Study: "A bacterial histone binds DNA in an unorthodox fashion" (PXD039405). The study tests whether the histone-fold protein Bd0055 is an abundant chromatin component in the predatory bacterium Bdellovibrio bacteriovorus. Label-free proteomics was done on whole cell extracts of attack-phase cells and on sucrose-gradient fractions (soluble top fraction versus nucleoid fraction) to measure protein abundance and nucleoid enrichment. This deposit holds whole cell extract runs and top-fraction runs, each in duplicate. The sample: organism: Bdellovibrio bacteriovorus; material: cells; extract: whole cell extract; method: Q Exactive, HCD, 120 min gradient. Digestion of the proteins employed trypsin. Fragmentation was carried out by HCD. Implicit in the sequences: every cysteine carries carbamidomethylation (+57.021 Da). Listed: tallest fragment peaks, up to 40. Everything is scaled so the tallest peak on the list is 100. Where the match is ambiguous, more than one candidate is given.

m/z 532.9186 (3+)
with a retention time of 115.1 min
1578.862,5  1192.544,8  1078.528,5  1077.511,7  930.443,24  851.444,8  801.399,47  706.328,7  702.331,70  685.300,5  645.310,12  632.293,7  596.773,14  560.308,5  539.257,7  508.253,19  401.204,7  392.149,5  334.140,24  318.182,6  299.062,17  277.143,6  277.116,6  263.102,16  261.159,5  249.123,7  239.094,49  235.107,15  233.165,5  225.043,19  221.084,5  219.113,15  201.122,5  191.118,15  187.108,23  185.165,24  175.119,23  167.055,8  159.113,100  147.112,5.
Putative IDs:
1. SVFADFEVGHAFDR (almost certain)
Formula: C73H101N19O22
Monoisotopic mass: 1595.7369 Da
Intensity explained: 70%
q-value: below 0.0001
Order not fixed by the main ion series: S1-V2, F12-D13
Marked peaks:
1578.862,5(?)  1192.544,8(y(10))  1078.528,5(?)  1077.511,7(y(9))  930.443,24(y(8))  851.444,8(?)  801.399,47(y(7))  706.328,7(?)  702.331,70(y(6))  685.300,5(y(6)-NH3)  645.310,12(y(5))  632.293,7(y(11)(2+))  596.773,14(y(10)(2+))  560.308,5(?)  539.257,7(y(9)(2+))  508.253,19(y(4))  401.204,7(y(7)(2+))  392.149,5(?)  334.140,24(int. FAD)  318.182,6(int. VFA)  299.062,17(?)  277.143,6(?)  277.116,6(int. FE)  263.102,16(int. DF)  261.159,5(?)  249.123,7(int. FE-CO)  239.094,49(?)  235.107,15(int. DF-CO)  233.165,5(?)  225.043,19(?)  221.084,5(?)  219.113,15(y(3)(2+))  201.122,5(?)  191.118,15(?)  187.108,23(b(2))  185.165,24(?)  175.119,23(y(1))  167.055,8(?)  159.113,100(a(2))  147.112,5(?).